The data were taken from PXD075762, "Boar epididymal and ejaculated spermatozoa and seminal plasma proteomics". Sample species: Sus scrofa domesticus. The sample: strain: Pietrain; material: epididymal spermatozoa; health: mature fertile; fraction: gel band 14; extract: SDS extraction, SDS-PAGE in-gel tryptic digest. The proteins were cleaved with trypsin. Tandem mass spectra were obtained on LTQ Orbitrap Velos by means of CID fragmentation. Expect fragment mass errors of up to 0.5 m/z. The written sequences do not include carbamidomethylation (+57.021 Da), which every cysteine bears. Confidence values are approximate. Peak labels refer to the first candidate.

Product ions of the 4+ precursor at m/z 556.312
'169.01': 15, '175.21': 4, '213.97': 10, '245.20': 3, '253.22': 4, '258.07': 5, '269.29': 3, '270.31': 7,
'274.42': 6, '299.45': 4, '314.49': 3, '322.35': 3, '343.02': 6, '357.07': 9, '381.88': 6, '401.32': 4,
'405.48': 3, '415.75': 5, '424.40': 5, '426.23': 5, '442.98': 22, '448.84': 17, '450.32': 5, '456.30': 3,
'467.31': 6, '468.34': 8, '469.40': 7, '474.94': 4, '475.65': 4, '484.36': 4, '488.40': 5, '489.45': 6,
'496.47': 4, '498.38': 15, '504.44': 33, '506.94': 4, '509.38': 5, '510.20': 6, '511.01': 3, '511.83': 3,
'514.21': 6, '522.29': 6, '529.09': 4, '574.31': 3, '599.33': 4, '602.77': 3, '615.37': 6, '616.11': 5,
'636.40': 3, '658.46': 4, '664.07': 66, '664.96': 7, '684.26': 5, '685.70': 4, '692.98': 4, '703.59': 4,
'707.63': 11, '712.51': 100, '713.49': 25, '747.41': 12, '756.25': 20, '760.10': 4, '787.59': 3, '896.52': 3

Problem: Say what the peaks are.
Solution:
y1	175.21
y3	489.45
y4	636.40
y12(2+)	664.07
y12(3+)	442.98
y14(2+)	756.25
y14(3+)	504.44
b2	270.31
b4	468.34
b6	712.51
b6(2+)	357.07
b8	896.52
b8(2+)	448.84
b2-17	253.22
y13(2+) or y5	707.63
b6 iso1	713.49

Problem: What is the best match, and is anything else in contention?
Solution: LRPTPFPSPGPSPALAFWKR (very strong, 99%)

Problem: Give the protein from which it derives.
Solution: Protein MENT (C4H1orf56, A0A8D0XNL4), residues 295 to 314; the same sequence is also encoded elsewhere (other genes: 1).

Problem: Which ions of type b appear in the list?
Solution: b2, b4, b6 and b8.